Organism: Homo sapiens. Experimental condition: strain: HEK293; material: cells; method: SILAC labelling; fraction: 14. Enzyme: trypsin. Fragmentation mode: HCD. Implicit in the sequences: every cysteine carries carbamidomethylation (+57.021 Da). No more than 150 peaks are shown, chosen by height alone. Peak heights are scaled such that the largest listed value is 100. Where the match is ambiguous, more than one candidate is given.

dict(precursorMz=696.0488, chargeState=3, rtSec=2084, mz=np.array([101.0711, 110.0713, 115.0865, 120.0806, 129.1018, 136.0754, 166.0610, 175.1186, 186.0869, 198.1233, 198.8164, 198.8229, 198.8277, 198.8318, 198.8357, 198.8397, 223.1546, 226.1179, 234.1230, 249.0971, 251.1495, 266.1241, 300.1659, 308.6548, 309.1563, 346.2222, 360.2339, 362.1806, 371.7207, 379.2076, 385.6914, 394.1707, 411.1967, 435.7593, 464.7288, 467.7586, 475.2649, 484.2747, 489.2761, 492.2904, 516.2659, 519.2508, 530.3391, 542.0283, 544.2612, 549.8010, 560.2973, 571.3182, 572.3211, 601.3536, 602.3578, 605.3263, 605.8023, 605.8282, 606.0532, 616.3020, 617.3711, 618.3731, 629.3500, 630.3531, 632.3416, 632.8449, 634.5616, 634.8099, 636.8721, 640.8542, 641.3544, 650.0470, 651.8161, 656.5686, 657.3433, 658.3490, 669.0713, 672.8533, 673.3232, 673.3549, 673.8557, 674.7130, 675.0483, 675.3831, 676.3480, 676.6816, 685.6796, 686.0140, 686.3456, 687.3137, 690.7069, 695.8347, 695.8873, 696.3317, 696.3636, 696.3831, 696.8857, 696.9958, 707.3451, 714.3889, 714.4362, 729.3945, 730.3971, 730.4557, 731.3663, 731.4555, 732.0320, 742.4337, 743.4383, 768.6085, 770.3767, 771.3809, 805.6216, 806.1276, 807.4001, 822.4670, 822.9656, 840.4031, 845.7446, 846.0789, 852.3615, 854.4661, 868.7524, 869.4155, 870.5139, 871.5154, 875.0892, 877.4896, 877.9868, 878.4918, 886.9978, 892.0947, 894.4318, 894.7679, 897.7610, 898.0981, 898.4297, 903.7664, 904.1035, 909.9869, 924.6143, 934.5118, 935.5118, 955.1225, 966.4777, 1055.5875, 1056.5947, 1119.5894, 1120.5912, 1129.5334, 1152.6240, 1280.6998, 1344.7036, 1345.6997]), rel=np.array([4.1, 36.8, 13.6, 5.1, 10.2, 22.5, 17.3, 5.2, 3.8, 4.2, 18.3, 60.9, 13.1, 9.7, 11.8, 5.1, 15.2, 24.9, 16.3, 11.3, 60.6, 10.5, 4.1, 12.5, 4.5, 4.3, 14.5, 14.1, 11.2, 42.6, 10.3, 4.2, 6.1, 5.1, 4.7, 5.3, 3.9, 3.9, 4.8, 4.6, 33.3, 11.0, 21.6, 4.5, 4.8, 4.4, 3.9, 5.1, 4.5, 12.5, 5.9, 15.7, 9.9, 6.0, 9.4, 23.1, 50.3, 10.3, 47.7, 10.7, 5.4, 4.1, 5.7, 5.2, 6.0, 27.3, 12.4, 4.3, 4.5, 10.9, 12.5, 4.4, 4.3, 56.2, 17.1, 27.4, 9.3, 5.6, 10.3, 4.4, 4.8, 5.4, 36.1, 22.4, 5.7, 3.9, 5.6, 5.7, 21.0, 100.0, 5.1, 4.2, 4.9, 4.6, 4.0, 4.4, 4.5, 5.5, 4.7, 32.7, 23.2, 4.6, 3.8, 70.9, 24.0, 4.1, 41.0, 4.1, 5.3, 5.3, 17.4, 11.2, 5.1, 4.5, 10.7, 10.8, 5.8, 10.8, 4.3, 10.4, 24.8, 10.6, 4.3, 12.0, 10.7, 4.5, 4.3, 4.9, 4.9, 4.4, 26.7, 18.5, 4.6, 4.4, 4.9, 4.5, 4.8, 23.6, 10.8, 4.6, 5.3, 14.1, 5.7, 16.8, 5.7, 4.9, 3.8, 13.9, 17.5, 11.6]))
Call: IHQHILPQGQGM[+15.9949]LSGIGRK (prob. 99%)
Modifications: oxidation on M12
Cleavages seen: 13 of 18
Source protein: Nuclear pore complex protein Nup133 (NUP133, Q8WUM0)
Position in protein: 240-258
Species: Homo sapiens
Precursor neutral mass: 2085.125 Da
Residues whose order the peaks leave open: P7-Q8, G9-Q10, G15-I16, G17-K19
Annotated peaks: 360.2339 is y3, 530.3391 is y5, 617.3711 is y6, 730.4557 is y7, 877.4896 is y8, 934.5118 is y9, 467.7586 is y9^2, 1119.5894 is y11, 560.2973 is y11^2, 1344.7036 is y13, 672.8533 is y13^2, 729.3945 is y14^2, 854.4661 is y16^2, 658.3490 is y18^3, 251.1495 is b2, 379.2076 is b3, 516.2659 is b4, 629.3500 is b5, 742.4337 is b6, 371.7207 is b6^2, 484.2747 is b8^2, 1152.6240 is b10, 605.3263 is b11^2, 129.1018 is y1-18, 870.5139 is y9-64, 435.7593 is y9-64^2, 1055.5875 is y11-64, 1280.6998 is y13-64, 640.8542 is y13-64^2, 909.9869 is y17-17^2, 362.1806 is b3-17, 822.4670 is b7-17, 223.1546 is a2, 601.3536 is a5, 714.4362 is a6, 674.7130 is prec-64^3, 186.0869 is internal QG, 198.1233 is internal PQ-28, 226.1179 is internal PQ, 266.1241 is internal HQ, 411.1967 is internal PQGQ, 492.2904 is internal QHIL, 101.0711 is Q immonium, 110.0713 is H immonium, 602.3578 is a5+i, 605.8282 is b11^2+i, 618.3731 is y6+i, 630.3531 is b5+i, 641.3544 is y13-64^2+i, 673.3549 is y13^2+i, 673.8557 is y13^2+2i, 675.0483 is prec-64^3+i, 675.3831 is prec-64^3+2i, 731.4555 is y7+i, 743.4383 is b6+i, 871.5154 is y9-64+i, 878.4918 is y8+i, 935.5118 is y9+i, 1056.5947 is y11-64+i, 1120.5912 is y11+i, 1345.6997 is y13+i